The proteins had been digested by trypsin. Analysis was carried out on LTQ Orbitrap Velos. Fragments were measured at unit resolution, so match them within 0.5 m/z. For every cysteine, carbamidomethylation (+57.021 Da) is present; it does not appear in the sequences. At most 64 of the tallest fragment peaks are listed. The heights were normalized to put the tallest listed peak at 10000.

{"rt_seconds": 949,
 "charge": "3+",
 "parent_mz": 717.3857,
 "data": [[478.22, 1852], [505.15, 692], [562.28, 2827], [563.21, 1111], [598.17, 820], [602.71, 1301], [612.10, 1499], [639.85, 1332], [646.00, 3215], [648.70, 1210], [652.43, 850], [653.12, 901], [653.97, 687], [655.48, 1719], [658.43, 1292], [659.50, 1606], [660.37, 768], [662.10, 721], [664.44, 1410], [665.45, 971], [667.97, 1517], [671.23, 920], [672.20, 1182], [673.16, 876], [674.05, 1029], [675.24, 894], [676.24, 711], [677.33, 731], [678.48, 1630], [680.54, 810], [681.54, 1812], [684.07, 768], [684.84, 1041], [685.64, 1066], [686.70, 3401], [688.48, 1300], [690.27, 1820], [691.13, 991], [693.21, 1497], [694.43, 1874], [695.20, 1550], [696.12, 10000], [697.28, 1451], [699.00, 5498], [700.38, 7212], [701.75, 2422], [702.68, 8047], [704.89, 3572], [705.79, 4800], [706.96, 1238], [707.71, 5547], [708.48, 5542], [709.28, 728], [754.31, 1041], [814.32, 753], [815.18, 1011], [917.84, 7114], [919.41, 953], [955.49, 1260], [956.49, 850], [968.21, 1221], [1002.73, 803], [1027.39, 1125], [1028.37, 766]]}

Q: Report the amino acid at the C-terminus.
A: K = lysine.

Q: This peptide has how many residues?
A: Its length is 20 residues.

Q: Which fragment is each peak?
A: y8 955.49, y10++ +PA 562.28, y12++ +TA 648.70, y13++ +D 705.79, y17++ 917.84, y18++ +T 968.21, y18+++ 646.00, b10 1027.39, b19++ 1002.73, y11++ or b12++ 598.17, b10 13C 1028.37

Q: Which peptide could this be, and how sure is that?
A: SQTPTKPDTAPAPLKVEQNK (prob. 99%)

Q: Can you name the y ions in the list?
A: y8, y10, y12, y13, y17 and y18.

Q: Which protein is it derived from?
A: Uncharacterized protein (ERS013201_00457, A0A655V699), residues 20 to 39; it is shared, with other genes numbering 1.

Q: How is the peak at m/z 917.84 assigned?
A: The signal at m/z 917.84 corresponds to y17++, namely the last 17 residues (PTKPDTAPAPLKVEQNK), charge 2+.